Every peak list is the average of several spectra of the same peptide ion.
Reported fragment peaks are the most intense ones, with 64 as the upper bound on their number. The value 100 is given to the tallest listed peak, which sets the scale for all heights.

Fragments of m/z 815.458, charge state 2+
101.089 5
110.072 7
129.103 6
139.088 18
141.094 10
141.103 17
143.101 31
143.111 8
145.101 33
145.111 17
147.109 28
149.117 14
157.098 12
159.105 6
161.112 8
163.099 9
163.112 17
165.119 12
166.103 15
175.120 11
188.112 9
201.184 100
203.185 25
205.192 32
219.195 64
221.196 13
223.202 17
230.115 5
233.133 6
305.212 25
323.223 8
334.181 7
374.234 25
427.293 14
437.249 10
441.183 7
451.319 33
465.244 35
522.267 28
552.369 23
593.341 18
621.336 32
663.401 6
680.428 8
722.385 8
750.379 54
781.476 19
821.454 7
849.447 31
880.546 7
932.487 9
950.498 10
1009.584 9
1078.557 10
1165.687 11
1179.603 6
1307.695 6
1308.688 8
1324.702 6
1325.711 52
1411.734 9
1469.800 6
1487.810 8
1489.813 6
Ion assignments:
451.319 y1
552.369 y2
680.428 y3
781.476 y4
880.546 y5
1009.584 y6
1165.687 y8
465.244 b1
522.267 b2
621.336 b3
750.379 b4
849.447 b5
950.498 b6
1078.557 b7
1179.603 b8
663.401 y3-NH3
932.487 b6-H2O
437.249 a1
593.341 a3
722.385 a4
821.454 a5
305.212 tag ion
Proposed peptide: [iTRAQ8plex]-C[Carbamidomethyl]GVEVTQTK[iTRAQ8plex]
Confidence: 99%
Matched intensity: 36%
Order taken from the database: none

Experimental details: Organism of origin: Escherichia coli. Fragmentation type: HCD.